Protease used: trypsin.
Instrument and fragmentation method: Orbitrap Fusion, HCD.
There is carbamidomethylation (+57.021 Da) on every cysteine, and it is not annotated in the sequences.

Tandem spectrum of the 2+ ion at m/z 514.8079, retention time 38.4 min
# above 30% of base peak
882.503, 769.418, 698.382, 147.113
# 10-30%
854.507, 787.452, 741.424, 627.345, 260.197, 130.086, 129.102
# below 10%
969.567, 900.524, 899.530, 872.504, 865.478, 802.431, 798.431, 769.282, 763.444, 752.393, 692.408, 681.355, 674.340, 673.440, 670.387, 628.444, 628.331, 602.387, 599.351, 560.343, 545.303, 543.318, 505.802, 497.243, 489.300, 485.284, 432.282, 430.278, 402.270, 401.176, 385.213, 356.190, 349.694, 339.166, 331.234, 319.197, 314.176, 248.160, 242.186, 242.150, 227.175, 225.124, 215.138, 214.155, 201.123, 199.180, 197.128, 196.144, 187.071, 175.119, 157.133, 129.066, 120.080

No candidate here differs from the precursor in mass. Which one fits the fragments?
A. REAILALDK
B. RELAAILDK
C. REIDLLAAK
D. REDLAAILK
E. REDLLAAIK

E, sequence REDLLAAIK. Matched b and y ions stand at 3 for A, 3 for B, 6 for C, 8 for D and 14 for E.

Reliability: confident, 99%
Annotated peaks:
- y_1, 147.113
- y_2, 260.197
- y_3, 331.234
- y_4, 402.270
- y_6, 628.444
- y_8, 872.504
- b_3, 401.176
- b_5, 627.345
- b_5^2+, 314.176
- b_6, 698.382
- b_6^2+, 349.694
- b_7, 769.418
- b_7^2+, 385.213
- b_8, 882.503
- y_1-H2O, 129.102
- y_1-NH3, 130.086
- y_2-H2O, 242.186
- b_6-NH3, 681.355
- b_7-NH3, 752.393
- b_8-NH3, 865.478
- a_5, 599.351
- a_6, 670.387
- a_7, 741.424
- a_8, 854.507
- precursor-H2O^2+, 505.802
- int. LL-CO, 199.180
- int. LL, 227.175